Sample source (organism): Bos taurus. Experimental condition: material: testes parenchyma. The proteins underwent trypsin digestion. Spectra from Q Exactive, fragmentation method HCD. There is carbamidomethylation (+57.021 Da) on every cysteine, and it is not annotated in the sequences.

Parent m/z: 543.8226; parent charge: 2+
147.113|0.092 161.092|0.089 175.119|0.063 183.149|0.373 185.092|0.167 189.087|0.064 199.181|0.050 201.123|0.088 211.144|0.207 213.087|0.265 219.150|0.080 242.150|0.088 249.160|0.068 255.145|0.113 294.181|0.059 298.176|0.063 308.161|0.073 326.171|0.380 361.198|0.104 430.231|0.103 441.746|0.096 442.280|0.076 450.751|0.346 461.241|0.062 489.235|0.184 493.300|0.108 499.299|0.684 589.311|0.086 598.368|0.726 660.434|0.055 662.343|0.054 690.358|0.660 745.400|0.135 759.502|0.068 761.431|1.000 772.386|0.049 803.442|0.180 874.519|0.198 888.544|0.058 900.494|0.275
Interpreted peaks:
147.113 y1
660.434 y6
759.502 y7
888.544 y8
493.300 y9 2+
Best hit: TPEVTVSIIK, probability 90%
Modifications: none; Formula: C49H87N11O16; Calculated mass: 1085.6332 Da; Precursor mass error: -2.4 ppm; Share of listed intensity explained: 5%; Protein: U3 small nucleolar RNA-associated protein 15 homolog (UTP15, A7MB12); Location: 389-398; Order taken from the database: T5-I9
Probably co-isolated: DPIYVGGLPR (2+), giving y1 175.119, b2 213.087, b3 326.171, y4 442.280, b4 489.235, y5 499.299, y6 598.368, y7 761.431, y8 874.519